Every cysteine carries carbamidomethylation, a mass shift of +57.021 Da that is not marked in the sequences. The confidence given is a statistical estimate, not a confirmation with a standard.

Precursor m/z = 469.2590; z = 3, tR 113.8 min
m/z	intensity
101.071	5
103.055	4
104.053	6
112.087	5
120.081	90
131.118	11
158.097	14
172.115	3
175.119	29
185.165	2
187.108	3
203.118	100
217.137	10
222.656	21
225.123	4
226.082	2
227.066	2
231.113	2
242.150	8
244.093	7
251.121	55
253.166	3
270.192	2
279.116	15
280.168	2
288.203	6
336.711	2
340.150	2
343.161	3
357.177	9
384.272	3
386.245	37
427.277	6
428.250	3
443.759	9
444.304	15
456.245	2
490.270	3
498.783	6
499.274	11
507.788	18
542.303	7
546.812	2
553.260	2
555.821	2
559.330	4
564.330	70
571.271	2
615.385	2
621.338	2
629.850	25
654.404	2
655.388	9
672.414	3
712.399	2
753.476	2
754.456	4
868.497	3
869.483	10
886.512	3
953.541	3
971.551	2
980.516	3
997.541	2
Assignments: 101.071 (imm Q), 104.053 (imm M), 112.087 (imm R-17), 120.081 (imm F), 175.119 (y1), 222.656 (y3^2), 242.150 (int LQ), 244.093 (int QD), 251.121 (a2), 270.192 (int LR), 279.116 (b2), 280.168 (y4^2), 336.711 (y5^2), 343.161 (int QDV), 357.177 (int LQD), 386.245 (y6^2), 427.277 (y3-17), 443.759 (y7^2), 444.304 (y3), 456.245 (int LQDV), 498.783 (y8-18^2), 499.274 (y8-17^2), 507.788 (y8^2), 542.303 (y4-17), 555.821 (y9-17^2), 559.330 (y4), 564.330 (y9^2), 621.338 (y10-17^2), 629.850 (y10^2), 654.404 (y5-18), 655.388 (y5-17), 672.414 (y5), 753.476 (y6-18), 754.456 (y6-17), 868.497 (y7-18), 869.483 (y7-17), 886.512 (y7), 997.541 (y8-17)
Interpretation: FMLQDVLDLRR
Posterior probability: 0.99
Modifications: none; Mass error: +0.3 ppm; Intensity explained: 72%; Bond coverage: 9 of 10; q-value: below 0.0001; Precursor neutral mass: 1404.755 Da

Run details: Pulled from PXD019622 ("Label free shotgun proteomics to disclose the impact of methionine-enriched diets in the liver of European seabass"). The biological source of the sample is Dicentrarchus labrax. The sample: material: liver; time: 85 days of feeding. Enzyme: trypsin. The measurements were made on Q Exactive.